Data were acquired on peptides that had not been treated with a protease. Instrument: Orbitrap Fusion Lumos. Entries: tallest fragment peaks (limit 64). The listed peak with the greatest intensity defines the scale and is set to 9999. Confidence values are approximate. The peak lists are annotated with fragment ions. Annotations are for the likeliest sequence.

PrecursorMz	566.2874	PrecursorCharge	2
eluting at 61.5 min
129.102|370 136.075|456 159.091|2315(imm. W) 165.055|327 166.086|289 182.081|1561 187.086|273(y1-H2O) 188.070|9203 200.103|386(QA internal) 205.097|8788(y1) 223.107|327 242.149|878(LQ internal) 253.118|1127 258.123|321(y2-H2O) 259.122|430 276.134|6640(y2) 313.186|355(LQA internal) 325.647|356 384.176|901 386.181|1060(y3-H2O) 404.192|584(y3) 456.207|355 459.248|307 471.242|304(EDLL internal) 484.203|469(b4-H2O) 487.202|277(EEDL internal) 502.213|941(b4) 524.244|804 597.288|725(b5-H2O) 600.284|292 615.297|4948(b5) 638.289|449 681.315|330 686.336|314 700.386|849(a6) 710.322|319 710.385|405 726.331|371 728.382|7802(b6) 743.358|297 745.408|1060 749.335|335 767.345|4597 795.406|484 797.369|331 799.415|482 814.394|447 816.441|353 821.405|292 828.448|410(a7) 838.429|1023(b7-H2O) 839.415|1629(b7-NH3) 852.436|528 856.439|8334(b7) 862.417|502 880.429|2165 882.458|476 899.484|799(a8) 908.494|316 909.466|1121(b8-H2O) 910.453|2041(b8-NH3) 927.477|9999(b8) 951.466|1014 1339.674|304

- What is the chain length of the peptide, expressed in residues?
  It contains 9 residues.

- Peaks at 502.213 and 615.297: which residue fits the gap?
  Subtraction gives 113.084, which matches the residue mass of leucine or isoleucine (L/I) (113.084).

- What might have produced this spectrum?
  KEEDLLQAW
Confidence: 99%
Further peaks fit a co-eluting peptide: HTDAVWGLAY, 2+, precursor 566.77. Ions: 182.081 (y1), 253.118 (y2), 524.244 (b5), 710.322 (b6), 767.345 (b7), 880.429 (b8), 951.466 (b9)